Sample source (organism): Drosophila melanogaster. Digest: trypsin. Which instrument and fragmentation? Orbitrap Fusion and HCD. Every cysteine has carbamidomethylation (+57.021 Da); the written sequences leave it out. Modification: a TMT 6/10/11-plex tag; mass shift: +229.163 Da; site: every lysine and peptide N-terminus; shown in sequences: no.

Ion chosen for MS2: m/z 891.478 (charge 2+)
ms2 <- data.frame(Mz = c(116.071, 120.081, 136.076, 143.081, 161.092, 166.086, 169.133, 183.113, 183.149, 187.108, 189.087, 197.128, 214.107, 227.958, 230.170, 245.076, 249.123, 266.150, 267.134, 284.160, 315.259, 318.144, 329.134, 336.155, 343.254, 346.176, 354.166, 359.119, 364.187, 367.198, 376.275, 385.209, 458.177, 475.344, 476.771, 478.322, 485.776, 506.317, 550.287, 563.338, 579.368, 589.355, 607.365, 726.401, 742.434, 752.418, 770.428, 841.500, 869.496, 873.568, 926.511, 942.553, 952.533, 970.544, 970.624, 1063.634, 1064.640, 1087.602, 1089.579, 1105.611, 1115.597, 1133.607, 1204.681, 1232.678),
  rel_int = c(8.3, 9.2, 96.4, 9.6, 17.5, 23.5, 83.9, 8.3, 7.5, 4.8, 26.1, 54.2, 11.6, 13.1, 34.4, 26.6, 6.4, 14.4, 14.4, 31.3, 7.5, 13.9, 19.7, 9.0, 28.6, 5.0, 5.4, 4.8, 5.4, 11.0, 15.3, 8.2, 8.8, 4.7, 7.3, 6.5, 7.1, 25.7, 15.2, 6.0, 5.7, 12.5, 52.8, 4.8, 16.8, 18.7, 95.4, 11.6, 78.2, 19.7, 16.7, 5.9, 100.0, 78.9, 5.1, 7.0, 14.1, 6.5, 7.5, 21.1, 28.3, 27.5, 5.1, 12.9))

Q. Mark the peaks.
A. 120.081 [immonium F] | 136.076 [immonium Y] | 161.092 [internal ST-CO] | 166.086 [y1+] | 169.133 [internal VP-CO] | 187.108 [internal VS] | 189.087 [internal ST] | 197.128 [internal VP] | 230.170 [intact tag] | 249.123 [y2-H2O+] | 266.150 [internal PVS-H2O] | 267.134 [y2+] | 284.160 [internal PVS] | 315.259 [a1+] | 336.155 [y3-H2O+] | 343.254 [b1+] | 346.176 [internal TYV-H2O] | 354.166 [y3+] | 364.187 [internal TYV] | 385.209 [internal PVST] | 478.322 [a2+] | 506.317 [b2+] | 550.287 [y5+] | 579.368 [a3+] | 589.355 [b3-H2O+] | 607.365 [b3+] | 742.434 [a4+] | 752.418 [b4-H2O+] | 770.428 [b4+] | 841.500 [a5+] | 869.496 [b5+] | 942.553 [a6+] | 952.533 [b6-H2O+] | 970.544 [b6+] | 1105.611 [a7+] | 1115.597 [b7-H2O+] | 1133.607 [b7+] | 1204.681 [a8+] | 1232.678 [b8+]

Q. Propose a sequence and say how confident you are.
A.
* LYTYVTYVPVSTF | confident

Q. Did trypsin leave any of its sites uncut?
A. There are none.

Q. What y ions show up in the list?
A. y1, y2, y3 and y5.

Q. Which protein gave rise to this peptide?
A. Large ribosomal subunit protein eL31 (RpL31, Q9V597), residues 99 to 111.

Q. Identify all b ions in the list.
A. b1, b2, b3, b4, b5, b6, b7 and b8.